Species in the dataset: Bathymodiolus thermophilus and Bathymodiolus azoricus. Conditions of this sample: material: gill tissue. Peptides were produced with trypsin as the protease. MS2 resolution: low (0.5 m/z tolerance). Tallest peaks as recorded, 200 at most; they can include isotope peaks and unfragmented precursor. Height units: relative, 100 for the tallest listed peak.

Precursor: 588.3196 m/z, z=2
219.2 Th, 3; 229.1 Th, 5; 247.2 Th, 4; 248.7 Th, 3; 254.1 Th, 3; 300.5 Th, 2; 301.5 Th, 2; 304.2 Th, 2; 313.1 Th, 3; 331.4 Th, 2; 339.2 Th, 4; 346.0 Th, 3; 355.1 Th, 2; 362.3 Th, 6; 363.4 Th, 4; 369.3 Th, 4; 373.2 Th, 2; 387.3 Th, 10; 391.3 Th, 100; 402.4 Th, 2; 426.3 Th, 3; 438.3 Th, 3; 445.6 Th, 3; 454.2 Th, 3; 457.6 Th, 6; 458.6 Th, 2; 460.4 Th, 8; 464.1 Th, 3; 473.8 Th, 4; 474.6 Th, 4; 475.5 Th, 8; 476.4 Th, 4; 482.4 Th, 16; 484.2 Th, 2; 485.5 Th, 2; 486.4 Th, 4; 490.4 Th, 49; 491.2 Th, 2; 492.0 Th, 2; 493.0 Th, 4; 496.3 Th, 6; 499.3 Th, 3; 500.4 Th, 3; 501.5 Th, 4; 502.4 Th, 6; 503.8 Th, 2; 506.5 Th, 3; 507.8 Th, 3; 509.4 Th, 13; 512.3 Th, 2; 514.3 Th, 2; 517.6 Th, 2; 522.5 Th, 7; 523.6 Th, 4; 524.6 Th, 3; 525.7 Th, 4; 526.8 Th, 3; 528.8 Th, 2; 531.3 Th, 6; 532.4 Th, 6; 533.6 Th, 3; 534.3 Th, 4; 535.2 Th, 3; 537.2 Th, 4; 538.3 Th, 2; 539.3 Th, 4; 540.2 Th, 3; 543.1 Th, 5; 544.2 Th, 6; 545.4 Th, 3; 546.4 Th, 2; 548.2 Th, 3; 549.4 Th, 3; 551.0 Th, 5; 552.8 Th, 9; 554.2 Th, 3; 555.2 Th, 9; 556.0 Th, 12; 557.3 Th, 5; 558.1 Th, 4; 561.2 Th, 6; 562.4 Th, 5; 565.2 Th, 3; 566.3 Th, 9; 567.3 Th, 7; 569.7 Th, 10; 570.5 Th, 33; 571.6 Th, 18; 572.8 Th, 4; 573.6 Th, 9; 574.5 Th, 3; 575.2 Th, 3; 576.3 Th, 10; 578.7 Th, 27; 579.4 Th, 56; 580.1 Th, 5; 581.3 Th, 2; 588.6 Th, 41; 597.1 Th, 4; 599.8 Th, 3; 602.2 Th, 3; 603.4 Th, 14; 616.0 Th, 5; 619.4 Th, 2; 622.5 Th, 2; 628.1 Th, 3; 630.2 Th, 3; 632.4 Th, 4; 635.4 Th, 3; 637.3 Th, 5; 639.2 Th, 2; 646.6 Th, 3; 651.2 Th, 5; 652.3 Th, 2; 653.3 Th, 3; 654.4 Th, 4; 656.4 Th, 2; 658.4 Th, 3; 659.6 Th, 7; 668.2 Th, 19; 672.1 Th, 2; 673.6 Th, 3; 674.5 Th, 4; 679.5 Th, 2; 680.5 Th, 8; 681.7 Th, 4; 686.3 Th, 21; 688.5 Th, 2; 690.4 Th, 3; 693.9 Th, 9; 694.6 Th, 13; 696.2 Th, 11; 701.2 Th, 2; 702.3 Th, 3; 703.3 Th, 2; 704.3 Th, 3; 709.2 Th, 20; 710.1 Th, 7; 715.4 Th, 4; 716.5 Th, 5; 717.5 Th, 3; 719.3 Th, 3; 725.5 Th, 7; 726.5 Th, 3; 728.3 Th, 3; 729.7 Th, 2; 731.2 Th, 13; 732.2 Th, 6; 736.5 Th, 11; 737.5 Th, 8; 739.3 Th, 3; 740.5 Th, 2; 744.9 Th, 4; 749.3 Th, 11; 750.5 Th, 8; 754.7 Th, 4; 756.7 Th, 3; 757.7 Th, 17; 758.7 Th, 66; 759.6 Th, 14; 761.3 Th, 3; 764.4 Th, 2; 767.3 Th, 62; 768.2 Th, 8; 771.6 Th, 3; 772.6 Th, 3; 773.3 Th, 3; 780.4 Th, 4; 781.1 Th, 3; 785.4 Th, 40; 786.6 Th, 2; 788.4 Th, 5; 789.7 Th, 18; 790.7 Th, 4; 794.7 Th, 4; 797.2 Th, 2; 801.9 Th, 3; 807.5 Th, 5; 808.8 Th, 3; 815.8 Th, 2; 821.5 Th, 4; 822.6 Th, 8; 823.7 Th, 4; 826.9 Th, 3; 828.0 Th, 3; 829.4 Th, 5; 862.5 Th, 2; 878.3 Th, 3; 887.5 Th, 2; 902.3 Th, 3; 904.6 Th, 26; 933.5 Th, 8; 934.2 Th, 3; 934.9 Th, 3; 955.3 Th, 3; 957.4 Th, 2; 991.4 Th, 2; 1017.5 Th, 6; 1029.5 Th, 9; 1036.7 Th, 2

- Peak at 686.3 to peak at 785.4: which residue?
  The residue matching the gap of 99.1 is valine (V), residue mass 99.1.

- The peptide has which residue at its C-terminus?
  Lysine, i.e. K.

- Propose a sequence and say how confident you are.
    ASIDGEIVPFK, near certain

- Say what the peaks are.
  391.3: y3+ | 490.4: y4+ | 603.4: y5+ | 789.7: y7+ | 904.6: y8+ | 509.4: y9++ | 552.8: y10++ | 387.3: b4+ | 686.3: b7+ | 785.4: b8+ | 1029.5: b10+ | 426.3: b5-H2O+ | 579.4: precursor-H2O++ | 786.6: b8+ isotope | 790.7: y7+ isotope